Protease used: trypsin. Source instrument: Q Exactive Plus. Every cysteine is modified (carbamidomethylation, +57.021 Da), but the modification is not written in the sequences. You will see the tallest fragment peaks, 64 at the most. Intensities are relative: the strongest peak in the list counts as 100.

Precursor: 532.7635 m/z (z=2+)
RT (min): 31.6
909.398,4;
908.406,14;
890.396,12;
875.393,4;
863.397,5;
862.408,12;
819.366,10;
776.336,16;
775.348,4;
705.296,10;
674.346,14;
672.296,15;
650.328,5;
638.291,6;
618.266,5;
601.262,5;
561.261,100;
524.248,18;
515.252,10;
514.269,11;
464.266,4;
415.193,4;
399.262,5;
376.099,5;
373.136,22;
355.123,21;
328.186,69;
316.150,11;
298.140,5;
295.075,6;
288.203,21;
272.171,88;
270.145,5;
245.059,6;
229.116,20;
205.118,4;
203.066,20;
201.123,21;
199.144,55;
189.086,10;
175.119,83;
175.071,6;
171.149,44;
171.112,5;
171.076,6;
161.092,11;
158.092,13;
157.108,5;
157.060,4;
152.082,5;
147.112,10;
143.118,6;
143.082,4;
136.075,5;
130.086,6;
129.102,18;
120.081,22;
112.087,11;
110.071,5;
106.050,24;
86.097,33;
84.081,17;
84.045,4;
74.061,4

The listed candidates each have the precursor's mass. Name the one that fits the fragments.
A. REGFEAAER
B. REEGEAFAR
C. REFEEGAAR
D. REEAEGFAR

It's B: REEGEAFAR.

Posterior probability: 90%
Peak annotations:
imm(E-H2O): 84.045
imm(R-NH3): 112.087
imm(F): 120.081
y1-H2O: 157.108
y1-NH3: 158.092
y1: 175.119
b3: 415.193
y4: 464.266
prec-NH3²⁺: 524.248
b5: 601.262
y6: 650.328
b6: 672.296
b7: 819.366
a8: 862.408
b8: 890.396
y8: 908.406